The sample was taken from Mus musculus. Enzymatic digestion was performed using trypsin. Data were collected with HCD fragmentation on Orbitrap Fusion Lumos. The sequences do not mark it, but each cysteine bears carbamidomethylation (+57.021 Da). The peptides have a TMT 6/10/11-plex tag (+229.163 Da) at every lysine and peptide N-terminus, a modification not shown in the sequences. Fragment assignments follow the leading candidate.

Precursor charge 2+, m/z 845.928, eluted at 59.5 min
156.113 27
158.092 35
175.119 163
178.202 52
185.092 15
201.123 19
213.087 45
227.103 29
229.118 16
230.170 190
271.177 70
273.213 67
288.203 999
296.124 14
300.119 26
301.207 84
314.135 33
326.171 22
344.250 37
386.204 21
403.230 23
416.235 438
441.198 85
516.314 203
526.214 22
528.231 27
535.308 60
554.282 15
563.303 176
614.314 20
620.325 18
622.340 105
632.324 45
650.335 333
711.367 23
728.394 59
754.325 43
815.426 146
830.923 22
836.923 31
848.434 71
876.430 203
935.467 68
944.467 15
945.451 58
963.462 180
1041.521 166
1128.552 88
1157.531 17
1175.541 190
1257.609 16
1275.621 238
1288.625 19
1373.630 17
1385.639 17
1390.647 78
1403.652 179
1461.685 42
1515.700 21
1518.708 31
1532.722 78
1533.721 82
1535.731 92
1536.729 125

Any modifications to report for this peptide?
No, none to report.

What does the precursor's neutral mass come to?
Result 1689.841 Da; calc: (m/z − 1.00728) × 2.

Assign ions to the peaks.
175.119 = y1; 288.203 = y2; 403.230 = y3; 516.314 = y4; 728.394 = y6; 815.426 = y7; 944.467 = y8; 1041.521 = y9; 1128.552 = y10; 1275.621 = y11; 1390.647 = y12; 301.207 = b1; 416.235 = b2; 563.303 = b3; 650.335 = b4; 876.430 = b6; 963.462 = b7; 1175.541 = b9; 1288.625 = b10; 1403.652 = b11; 158.092 = y1-NH3; 271.177 = y2-NH3; 386.204 = y3-NH3; 614.314 = y5-NH3; 711.367 = y6-NH3; 1257.609 = y11-H2O; 1373.630 = y12-NH3; 632.324 = b4-H2O; 945.451 = b7-H2O; 1157.531 = b9-H2O; 1385.639 = b11-H2O; 273.213 = a1; 535.308 = a3; 622.340 = a4; 848.434 = a6; 935.467 = a7; 836.923 = p-H2O²⁺; 185.092 = internal-SP; 201.123 = internal-DL-CO; 213.087 = internal-PD; 227.103 = internal-PE; 229.118 = internal-DL; 296.124 = internal-SPE-H2O; 300.119 = internal-SPD; 314.135 = internal-SPE; 326.171 = internal-PDL; 441.198 = internal-PDLD; 526.214 = internal-PESPD; 554.282 = internal-PDLDL; 230.170 = whole tag

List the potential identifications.
#1 ADFSPESPDLDLR, 99%